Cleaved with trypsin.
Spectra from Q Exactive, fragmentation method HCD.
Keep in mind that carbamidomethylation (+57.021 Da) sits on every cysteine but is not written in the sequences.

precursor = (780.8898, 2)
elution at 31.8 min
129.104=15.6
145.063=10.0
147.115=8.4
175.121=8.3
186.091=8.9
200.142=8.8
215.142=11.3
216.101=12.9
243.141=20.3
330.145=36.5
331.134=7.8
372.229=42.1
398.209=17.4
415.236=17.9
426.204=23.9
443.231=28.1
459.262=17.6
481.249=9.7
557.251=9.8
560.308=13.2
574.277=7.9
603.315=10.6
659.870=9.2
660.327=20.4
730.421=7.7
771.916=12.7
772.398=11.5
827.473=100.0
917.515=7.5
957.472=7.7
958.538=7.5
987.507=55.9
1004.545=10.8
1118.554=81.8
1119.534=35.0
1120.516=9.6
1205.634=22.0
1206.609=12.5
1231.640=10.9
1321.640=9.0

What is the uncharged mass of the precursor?
Taking the proton mass 1.00728 off the m/z and then multiplying by 2 gives 1559.765 Da.

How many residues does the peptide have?
Its length is 16 residues.

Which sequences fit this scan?
1. SGANIMCPGLTSPGAK | 99%

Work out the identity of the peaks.
y1-H2O 129.104 | b2 145.063 | y1 147.115 | int AN 186.091 | y2-H2O 200.142 | int LT 215.142 | b3 216.101 | b4 330.145 | y4 372.229 | a5 415.236 | b5-NH3 426.204 | b5 443.231 | y5 459.262 | b6-NH3 557.251 | y6 560.308 | b6 574.277 | y8 730.421 | y9 827.473 | y10 987.507 | y11 1118.554 | y12 1231.640

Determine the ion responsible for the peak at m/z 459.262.
The peak at m/z 459.262 comes from y5, that is, the last 5 residues (SPGAK), charge 1+.